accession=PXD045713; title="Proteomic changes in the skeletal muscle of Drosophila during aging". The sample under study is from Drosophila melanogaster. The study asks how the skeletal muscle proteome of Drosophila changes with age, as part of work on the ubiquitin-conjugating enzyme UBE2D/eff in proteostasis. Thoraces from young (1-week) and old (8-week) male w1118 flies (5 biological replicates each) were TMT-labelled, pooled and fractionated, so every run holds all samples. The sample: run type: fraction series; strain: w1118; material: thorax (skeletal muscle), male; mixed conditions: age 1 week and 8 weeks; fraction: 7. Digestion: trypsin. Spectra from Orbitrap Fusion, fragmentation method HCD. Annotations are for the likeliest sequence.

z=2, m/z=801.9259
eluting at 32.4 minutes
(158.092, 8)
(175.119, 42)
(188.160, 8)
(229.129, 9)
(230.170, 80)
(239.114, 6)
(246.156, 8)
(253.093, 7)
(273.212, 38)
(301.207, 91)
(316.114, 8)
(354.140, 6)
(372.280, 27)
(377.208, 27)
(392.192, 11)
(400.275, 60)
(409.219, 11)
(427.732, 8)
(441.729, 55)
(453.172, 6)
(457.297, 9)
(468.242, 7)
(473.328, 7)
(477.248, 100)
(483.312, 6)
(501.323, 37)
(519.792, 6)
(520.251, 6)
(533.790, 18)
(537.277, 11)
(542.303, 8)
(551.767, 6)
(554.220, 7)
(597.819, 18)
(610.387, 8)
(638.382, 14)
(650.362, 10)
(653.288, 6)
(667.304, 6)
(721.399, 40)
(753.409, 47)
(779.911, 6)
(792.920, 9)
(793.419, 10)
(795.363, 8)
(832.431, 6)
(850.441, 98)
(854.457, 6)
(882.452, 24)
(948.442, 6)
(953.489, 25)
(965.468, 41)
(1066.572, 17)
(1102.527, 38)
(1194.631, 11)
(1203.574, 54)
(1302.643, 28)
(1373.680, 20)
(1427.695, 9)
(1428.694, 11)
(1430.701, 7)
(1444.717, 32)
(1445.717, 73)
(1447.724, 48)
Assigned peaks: 175.119 -> y(1)+ | 246.156 -> y(2)+ | 409.219 -> y(3)+ | 537.277 -> y(4)+ | 650.362 -> y(5)+ | 721.399 -> y(6)+ | 850.441 -> y(7)+ | 965.468 -> y(8)+ | 1102.527 -> y(9)+ | 551.767 -> y(9)++ | 1203.574 -> y(10)+ | 1302.643 -> y(11)+ | 301.207 -> b(1)+ | 400.275 -> b(2)+ | 501.323 -> b(3)+ | 638.382 -> b(4)+ | 753.409 -> b(5)+ | 882.452 -> b(6)+ | 441.729 -> b(6)++ | 953.489 -> b(7)+ | 477.248 -> b(7)++ | 1066.572 -> b(8)+ | 533.790 -> b(8)++ | 1194.631 -> b(9)+ | 597.819 -> b(9)++ | 158.092 -> y(1)-NH3+ | 229.129 -> y(2)-NH3+ | 392.192 -> y(3)-NH3+ | 520.251 -> y(4)-NH3+ | 832.431 -> y(7)-H2O+ | 948.442 -> y(8)-NH3+ | 483.312 -> b(3)-H2O+ | 468.242 -> b(7)-H2O++ | 273.212 -> a(1)+ | 372.280 -> a(2)+ | 473.328 -> a(3)+ | 610.387 -> a(4)+ | 854.457 -> a(6)+ | 792.920 -> precursor-H2O++ | 793.419 -> precursor-NH3++ | 239.114 -> TH internal | 253.093 -> HD internal | 316.114 -> DEA internal | 354.140 -> THD internal | 453.172 -> HDEA internal | 230.170 -> intact tag
Ranking:
1. [TMT6plex]-AVTHDEALQYAR - 99%
PTMs: a TMT 6/10/11-plex tag on the N-terminus | Formula: C67[13C]4H112N19[15N]O22 | Calculated monoisotopic mass: 1601.8365 Da | Precursor mass error: +0.5 ppm | Bonds covered: 11 of 11 | Residues whose order the peaks leave open: none